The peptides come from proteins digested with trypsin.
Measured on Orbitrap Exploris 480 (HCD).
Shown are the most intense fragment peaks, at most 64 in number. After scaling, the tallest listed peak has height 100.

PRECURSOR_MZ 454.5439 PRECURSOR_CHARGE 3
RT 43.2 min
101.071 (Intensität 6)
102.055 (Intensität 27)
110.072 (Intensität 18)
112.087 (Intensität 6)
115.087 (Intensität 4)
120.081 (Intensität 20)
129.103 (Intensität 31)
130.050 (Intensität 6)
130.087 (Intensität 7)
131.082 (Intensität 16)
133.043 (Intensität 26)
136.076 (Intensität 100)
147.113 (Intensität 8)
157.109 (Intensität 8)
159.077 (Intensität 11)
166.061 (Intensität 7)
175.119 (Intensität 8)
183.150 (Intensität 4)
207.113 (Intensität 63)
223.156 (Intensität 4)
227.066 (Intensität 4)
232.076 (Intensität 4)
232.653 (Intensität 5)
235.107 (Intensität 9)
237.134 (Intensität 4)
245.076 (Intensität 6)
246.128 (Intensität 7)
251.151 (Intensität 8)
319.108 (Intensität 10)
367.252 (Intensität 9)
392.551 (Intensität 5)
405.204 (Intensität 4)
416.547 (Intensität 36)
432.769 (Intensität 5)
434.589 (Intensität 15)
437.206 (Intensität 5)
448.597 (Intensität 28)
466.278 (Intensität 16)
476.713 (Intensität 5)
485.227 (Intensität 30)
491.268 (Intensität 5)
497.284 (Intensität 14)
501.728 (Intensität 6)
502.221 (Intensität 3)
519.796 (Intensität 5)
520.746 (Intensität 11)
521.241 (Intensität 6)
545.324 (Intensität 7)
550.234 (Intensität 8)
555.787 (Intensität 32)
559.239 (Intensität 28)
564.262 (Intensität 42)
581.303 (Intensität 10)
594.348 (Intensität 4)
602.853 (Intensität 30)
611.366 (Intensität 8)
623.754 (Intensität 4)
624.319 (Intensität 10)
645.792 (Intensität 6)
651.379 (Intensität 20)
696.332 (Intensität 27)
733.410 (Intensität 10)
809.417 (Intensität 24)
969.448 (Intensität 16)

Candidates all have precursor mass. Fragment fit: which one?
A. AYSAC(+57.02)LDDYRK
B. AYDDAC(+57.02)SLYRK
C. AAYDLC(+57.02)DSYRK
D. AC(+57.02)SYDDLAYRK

Result: A, AYSAC(+57.02)LDDYRK. Counting the matched b and y ions gives 11 for A, 5 for B, 3 for C and 5 for D.

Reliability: very strong
Peak labels: {"immonium Y": 136.076, "a2": 207.113, "y9^2": 564.262, "y1-H2O": 129.103, "y7^2": 485.227, "y5": 696.332, "immonium C(cam)": 133.043, "y6": 809.417, "y7": 969.448, "y3": 466.278, "int SA-CO": 131.082, "y8^2": 520.746, "int SA": 159.077, "y4": 581.303, "int SAC(+57.02)": 319.108, "b2": 235.107, "y1": 147.113, "y1-NH3": 130.087, "immonium R-NH3": 112.087, "y10^2": 645.792, "y7-NH3^2": 476.713, "int AC(+57.02)": 232.076}